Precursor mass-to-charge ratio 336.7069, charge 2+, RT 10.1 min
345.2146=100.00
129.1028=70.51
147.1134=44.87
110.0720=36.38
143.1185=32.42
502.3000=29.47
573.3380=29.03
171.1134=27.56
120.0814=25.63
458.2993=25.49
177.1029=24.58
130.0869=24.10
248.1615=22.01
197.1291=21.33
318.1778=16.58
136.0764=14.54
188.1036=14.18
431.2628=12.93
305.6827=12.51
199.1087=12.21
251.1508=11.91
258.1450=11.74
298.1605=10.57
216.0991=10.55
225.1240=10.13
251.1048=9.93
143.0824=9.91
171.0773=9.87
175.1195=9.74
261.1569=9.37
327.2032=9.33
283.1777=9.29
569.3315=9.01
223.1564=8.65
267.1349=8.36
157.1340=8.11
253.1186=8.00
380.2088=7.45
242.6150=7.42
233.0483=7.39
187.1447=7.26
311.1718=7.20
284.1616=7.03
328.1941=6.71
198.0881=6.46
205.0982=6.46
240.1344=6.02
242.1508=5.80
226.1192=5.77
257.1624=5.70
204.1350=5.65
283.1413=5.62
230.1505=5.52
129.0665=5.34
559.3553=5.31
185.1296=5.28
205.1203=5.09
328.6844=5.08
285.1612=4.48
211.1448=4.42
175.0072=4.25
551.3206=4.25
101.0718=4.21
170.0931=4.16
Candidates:
1) VAAINGK (low)
2) VAALNGK (low)
Annotation, taking the likeliest candidate: y1-H2O 129.1028; y1-NH3 130.0869; a2 143.1185; y1 147.1134; b2 171.1134; y2 204.1350; b3 242.1508; y3 318.1778; precursor-NH3(2+) 328.1941; y4 431.2628; y5 502.3000; y6 573.3380

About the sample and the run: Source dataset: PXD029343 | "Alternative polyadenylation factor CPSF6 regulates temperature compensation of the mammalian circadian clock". Organism of origin: Homo sapiens. Sample details: strain: U-2 OS; material: cells. The sample was digested using trypsin. Instrument: Q Exactive HF (fragmentation by HCD).